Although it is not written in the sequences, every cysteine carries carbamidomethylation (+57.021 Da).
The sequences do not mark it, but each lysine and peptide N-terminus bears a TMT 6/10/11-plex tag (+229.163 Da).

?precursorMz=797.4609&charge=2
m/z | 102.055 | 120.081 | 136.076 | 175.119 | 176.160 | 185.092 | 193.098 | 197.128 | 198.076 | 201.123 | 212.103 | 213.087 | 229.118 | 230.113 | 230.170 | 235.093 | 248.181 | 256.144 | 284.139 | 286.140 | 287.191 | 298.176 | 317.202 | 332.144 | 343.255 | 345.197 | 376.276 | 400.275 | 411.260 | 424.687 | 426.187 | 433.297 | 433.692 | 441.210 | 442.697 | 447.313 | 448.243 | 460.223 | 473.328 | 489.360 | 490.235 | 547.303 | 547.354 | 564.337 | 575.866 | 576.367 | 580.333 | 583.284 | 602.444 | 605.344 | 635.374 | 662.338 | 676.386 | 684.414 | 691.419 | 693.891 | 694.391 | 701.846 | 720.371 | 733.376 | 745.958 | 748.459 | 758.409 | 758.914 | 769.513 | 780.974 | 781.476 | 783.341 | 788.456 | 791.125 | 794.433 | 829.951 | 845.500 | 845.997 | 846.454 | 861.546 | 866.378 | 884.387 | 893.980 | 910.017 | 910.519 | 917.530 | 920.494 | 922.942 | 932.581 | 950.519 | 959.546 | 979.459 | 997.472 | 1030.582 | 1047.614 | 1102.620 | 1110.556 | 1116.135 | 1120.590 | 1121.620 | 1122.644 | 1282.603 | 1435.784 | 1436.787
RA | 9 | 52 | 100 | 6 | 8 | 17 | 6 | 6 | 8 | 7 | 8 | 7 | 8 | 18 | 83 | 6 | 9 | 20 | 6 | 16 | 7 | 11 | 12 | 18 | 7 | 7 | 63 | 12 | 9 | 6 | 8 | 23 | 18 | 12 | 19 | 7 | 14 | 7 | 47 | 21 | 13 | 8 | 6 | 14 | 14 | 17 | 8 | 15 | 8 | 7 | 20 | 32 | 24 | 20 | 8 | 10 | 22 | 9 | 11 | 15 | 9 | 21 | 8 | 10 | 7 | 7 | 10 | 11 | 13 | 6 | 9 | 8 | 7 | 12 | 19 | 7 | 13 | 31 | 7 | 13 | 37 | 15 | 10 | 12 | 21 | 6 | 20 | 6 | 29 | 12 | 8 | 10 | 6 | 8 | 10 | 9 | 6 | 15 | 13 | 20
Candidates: {"SMVDAILAMGK": 0.99}
PTMs: only the fixed ones
Matched intensity: 27%
Bonds covered: 10 of 10
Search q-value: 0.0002
Neutral mass: 1592.907 Da
Order not fixed by the main ion series: none
Fragment annotation:
- tag ion, 230.170
- internal VDA, 286.140
- b1, 317.202
- y1, 376.276
- y2, 433.297
- b2, 448.243
- y3, 564.337
- y4, 635.374
- b4, 662.338
- b5, 733.376
- y5, 748.459
- prec-H2O²⁺, 788.456
- b6, 846.454
- y6, 861.546
- y7, 932.581
- b7, 959.546
- b8, 1030.582
- y8, 1047.614

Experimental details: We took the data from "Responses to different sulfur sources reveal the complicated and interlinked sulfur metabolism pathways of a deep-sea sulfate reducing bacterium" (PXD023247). Organism(s): Oceanidesulfovibrio marinus. Experimental condition: run type: fraction series; strain: CS1; material: cells. Protein cleavage by trypsin. Instrument used: Q Exactive Plus. Fragmentation used: HCD.